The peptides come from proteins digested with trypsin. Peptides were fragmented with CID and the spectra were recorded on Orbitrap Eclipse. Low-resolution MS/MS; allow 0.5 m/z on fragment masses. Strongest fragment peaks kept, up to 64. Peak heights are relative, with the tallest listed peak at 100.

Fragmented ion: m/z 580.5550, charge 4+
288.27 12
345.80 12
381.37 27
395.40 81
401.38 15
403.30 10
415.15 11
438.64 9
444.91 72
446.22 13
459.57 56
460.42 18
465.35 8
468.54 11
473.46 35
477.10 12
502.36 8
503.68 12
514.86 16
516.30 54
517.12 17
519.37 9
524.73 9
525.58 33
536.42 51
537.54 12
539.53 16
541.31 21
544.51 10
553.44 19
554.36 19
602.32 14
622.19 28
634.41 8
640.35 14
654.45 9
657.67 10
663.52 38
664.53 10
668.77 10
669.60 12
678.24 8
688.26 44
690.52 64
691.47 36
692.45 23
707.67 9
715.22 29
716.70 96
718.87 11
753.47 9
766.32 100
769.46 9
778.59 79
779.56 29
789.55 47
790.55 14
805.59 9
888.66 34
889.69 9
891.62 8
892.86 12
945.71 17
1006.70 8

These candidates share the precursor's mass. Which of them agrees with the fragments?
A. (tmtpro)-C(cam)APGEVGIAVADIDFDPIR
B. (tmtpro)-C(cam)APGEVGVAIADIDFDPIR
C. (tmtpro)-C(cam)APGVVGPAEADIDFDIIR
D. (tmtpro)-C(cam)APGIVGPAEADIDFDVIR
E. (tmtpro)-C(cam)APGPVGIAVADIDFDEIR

Final answer: C, (tmtpro)-C(cam)APGVVGPAEADIDFDIIR. Matched fragment ions of the b and y series: 7 for A, 7 for B, 20 for C, 6 for D and 5 for E.

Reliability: near certain, 99%
Fragment annotation:
288.27 y2
401.38 y3
465.35 b1
516.30 y4
517.12 y4 isotope
536.42 b2
537.54 b2 isotope
539.53 y9 2+
622.19 b10 2+
657.67 b11 2+
663.52 y5
664.53 y5 isotope
688.26 y12 2+
690.52 b4
691.47 b4 isotope
715.22 b12 2+
716.70 y13 2+
766.32 y14 2+
778.59 y6
779.56 y6 isotope
789.55 b5
790.55 b5 isotope
888.66 b6
889.69 b6 isotope
891.62 y7
892.86 y17 2+
945.71 b7
1006.70 y8